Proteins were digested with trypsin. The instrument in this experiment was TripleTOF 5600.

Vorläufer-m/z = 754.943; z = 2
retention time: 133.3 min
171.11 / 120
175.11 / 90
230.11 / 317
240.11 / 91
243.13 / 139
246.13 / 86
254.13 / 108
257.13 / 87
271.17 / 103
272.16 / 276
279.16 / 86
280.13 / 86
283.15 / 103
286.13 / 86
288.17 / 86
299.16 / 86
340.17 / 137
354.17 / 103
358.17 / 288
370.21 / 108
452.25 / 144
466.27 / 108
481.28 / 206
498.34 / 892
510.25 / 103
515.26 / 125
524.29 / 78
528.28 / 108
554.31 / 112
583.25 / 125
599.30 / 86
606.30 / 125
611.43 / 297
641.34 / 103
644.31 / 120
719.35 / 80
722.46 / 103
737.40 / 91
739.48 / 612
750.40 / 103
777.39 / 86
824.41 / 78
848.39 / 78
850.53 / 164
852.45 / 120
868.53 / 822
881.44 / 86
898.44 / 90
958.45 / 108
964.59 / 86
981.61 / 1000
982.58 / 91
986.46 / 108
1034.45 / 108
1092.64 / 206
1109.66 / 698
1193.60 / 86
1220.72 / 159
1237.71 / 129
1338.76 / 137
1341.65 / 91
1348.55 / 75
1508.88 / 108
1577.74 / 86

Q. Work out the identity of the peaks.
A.
  981.61 y8
  498.34 y4
  868.53 y7
  1109.66 y9
  739.48 y6
  230.11 int. TQ
  611.43 y5
  272.16 b3
  1092.64 y9-NH3
  850.53 y7-H2O
  1220.72 y10-NH3
  243.13 int. LE
  1338.76 y11
  1237.71 y10
  171.11 b2
  1508.88 parent
  528.28 b5
  722.46 y6-NH3
  257.13 int. QQ
  881.44 b8-NH3
  964.59 y8-NH3

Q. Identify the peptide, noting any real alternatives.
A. VATQQLEQLPLIR
Estimated confidence: firm
Could also be: none found

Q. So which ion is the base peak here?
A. m/z 981.61 is due to y8, that is, the last 8 residues (LEQLPLIR), charge 1+.

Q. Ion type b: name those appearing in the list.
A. b2, b3 and b5.

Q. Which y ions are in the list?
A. y4, y5, y6, y7, y8, y9, y10 and y11.